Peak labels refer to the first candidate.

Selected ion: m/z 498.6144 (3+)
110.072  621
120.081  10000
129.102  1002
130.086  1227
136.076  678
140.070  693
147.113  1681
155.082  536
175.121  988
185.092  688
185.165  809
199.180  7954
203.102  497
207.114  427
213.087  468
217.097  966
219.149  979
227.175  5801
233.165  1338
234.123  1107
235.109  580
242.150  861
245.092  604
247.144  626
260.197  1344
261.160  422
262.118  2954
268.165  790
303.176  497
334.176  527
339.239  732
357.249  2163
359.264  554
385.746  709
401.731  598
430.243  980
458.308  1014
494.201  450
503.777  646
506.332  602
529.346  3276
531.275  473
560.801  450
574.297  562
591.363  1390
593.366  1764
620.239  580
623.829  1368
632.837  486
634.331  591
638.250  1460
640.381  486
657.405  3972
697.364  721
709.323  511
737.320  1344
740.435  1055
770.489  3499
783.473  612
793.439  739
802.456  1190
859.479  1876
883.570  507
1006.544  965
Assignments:
| m/z | ion |
|---|---|
| 147.113 | y_1 |
| 260.197 | y_2 |
| 357.249 | y_3 |
| 591.363 | y_5 |
| 802.456 | y_7 |
| 401.731 | y_7++ |
| 859.479 | y_8 |
| 430.243 | y_8++ |
| 1006.544 | y_9 |
| 503.777 | y_9++ |
| 560.801 | y_10++ |
| 634.331 | y_11++ |
| 227.175 | b_2 |
| 129.102 | y_1-H2O |
| 130.086 | y_1-NH3 |
| 339.239 | y_3-H2O |
| 199.180 | a_2 |
| 155.082 | int. GP |
| 233.165 | int. LF-CO |
| 234.123 | int. FN-CO |
| 261.160 | int. LF |
| 262.118 | int. FN |
| 110.072 | immonium H |
| 120.081 | immonium F |
Candidate: ILFNFGPNPHPIK (99%)
Mass error: +1.5 ppm | Backbone bonds with an ion: 9 of 12 | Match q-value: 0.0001 | Protein match: Transglutaminase-like domain-containing protein (PSYICH_LOCUS6504, A0A9P0CU23) | Neutral mass: 1492.821 Da | Order taken from the database: P7-N8, P9-H10
Looks chimeric with: ETSGHSGVFSFVLK [z=3] - y_3 359.264, y_4 506.332, y_5 593.366, y_6 740.435

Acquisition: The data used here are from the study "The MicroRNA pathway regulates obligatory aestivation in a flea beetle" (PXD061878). The analysed material came from Psylliodes chrysocephalus. Recorded for this sample: material: whole body, adult females (pool of 4). The sample was digested using trypsin. Note that the data were acquired on Q Exactive with HCD fragmentation.